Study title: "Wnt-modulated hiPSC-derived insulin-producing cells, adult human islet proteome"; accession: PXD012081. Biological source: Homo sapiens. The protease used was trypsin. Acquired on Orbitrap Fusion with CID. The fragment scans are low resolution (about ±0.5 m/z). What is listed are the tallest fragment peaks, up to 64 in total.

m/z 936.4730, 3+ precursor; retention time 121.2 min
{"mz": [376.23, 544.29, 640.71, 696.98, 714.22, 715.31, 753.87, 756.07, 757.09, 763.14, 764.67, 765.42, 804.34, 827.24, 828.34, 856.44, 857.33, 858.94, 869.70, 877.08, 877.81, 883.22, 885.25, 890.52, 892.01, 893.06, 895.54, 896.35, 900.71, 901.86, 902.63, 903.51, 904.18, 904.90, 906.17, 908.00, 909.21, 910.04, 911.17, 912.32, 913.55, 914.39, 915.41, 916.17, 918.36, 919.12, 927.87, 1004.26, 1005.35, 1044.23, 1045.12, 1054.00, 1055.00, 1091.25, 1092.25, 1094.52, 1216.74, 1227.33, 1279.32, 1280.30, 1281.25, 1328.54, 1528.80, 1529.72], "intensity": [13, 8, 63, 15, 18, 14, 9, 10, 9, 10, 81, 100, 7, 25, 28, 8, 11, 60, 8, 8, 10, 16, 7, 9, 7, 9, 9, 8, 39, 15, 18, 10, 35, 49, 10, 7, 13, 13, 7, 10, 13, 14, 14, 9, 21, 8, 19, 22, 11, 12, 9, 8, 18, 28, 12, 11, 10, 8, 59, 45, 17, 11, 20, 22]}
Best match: (+229.16)-SSDTPSSLSPLNLPGAGSEM(+15.99)EEK(+229.16)
P(correct): 0.90
Modifications: a TMT 6/10/11-plex tag on the N-terminus, oxidation on M20 and a TMT 6/10/11-plex tag on K23
Chemical formula: C112[13C]8H197N27[15N]2O45S
Calculated mass: 2806.3948 Da
Cleavages seen: 10 of 22
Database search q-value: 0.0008
Protein match: Capping protein-inhibiting regulator of actin dynamics (CRACD, Q6ZU35)
Protein positions: 96-118
Residues the ladder does not order: S1-T4, P5-L8, P10-L11, P14-A16, E19-E22
Peak assignments:
m/z 764.67: b13 2+
m/z 640.71: y10 2+
m/z 858.94: y14 2+
m/z 1279.32: y10
m/z 1280.30: y10 isotope
m/z 1091.25: b9
m/z 1004.26: b8
m/z 902.63: y15 2+
m/z 696.98: y11 2+
m/z 376.23: y1
m/z 910.04: y5
m/z 1092.25: b9 isotope
m/z 1005.35: b8 isotope
m/z 1094.52: y19 2+
m/z 906.17: b17 2+
m/z 763.14: y4-H2O
m/z 1216.74: b22 2+
m/z 753.87: y12 2+
m/z 877.08: b16 2+
m/z 911.17: y5 isotope